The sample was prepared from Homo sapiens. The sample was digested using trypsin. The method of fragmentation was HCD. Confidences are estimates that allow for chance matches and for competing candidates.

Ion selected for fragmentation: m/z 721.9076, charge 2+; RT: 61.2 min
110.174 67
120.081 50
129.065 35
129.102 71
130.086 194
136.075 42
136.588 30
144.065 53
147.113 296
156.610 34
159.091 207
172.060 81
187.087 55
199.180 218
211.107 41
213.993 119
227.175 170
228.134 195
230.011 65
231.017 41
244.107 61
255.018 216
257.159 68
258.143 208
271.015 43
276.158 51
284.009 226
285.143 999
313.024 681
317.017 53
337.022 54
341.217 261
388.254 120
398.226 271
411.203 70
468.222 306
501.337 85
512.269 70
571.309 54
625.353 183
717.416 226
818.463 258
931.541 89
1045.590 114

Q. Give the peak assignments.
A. 147.113 y1 +K; 388.254 y3 +LQ; 501.337 y4 +L; 717.416 y6 +SE; 818.463 y7 +T; 931.541 y8 +L; 1045.590 y9 +N; 172.060 b1 +[+42.0106]-E; 285.143 b2 +I; 398.226 b3 +L; 512.269 b4 +N; 625.353 b5 +L; 129.102 y1-H2O; 130.086 y1-NH3; 257.159 y2-H2O; 258.143 y2-NH3; 144.065 a1; 199.180 internal-IL-CO; 227.175 internal-IL; 228.134 internal-LN; 341.217 internal-ILN

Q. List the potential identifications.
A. [+42.0106]-EILNLTSELLQK
ID confidence: 0.99

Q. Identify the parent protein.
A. Actin-histidine N-methyltransferase (SETD3, Q86TU7), residues 24 to 35.